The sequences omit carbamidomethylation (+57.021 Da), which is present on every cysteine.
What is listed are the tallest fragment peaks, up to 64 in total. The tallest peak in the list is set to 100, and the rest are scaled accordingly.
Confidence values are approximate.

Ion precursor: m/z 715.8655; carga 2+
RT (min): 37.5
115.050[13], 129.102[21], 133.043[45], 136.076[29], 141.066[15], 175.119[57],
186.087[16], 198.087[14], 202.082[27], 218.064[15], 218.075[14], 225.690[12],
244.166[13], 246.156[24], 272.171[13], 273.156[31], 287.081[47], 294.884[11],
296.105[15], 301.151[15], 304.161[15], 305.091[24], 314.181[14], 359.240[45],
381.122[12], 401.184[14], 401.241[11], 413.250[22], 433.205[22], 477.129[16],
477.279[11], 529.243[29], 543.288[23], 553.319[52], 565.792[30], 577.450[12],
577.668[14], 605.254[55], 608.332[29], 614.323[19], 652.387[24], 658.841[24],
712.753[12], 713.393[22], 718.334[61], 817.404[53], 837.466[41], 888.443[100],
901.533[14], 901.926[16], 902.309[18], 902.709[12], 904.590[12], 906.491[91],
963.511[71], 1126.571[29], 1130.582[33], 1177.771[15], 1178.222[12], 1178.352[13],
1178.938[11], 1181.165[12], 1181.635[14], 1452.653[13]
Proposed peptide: SGGVK(+114.04)AVLGDEER
Estimated confidence: 99%
Molecular formula: C58H99N19O23 | Calculated mass: 1429.7161 Da | Error: +0.2 ppm | Matched intensity: 36% | Species: Phaffia rhodozyma | Neutral mass: 1429.716 Da
Fragment assignments:
y1: 175.119
b3: 202.082
a4: 273.156
b4: 301.151
y2: 304.161
internal VK(+114.04)A: 413.250
y3: 433.205
b5: 543.288
y9(2+): 565.792
y5: 605.254
b6: 614.323
b7: 713.393
y6: 718.334
y7: 817.404
y8: 888.443
y9: 1130.582

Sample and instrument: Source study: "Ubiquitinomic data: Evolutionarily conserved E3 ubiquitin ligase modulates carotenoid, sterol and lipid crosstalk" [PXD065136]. The sample was sourced from Phaffia rhodozyma. Sample conditions: strain: CBS 6938; material: cells; time: 12 h culture; extract: K-ε-GG ubiquitin remnant peptide enrichment. Digestion protease: trypsin. Precursors were fragmented using HCD; instrument: Q Exactive HF-X.